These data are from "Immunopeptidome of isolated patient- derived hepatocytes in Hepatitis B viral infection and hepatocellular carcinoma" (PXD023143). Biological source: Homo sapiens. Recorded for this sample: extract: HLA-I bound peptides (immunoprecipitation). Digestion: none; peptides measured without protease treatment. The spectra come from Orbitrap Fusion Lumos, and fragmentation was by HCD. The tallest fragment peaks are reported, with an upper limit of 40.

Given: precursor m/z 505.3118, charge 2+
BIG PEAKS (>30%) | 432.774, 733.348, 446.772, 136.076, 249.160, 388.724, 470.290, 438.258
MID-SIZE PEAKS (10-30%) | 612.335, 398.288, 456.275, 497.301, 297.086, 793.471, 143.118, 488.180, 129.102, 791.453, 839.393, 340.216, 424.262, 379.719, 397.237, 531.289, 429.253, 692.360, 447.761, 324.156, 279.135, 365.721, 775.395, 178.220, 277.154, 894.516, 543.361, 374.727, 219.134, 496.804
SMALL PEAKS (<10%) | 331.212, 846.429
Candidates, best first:
#1 RLKPPSNVV, firm
Mods: none | Chemical formula: C45H80N14O12 | Explained intensity: 28% | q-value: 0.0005 | Measured neutral mass: 1008.609 Da | Residues the ladder does not order: R1-K3, P4-S6
Fragment assignments: 331.212 b6-H2O++; 340.216 b6++; 388.724 b7-NH3++; 397.237 b7++; 398.288 b3+; 438.258 b8-NH3++; 446.772 b8++; 496.804 prec-NH3++; 612.335 y6+; 793.471 b7+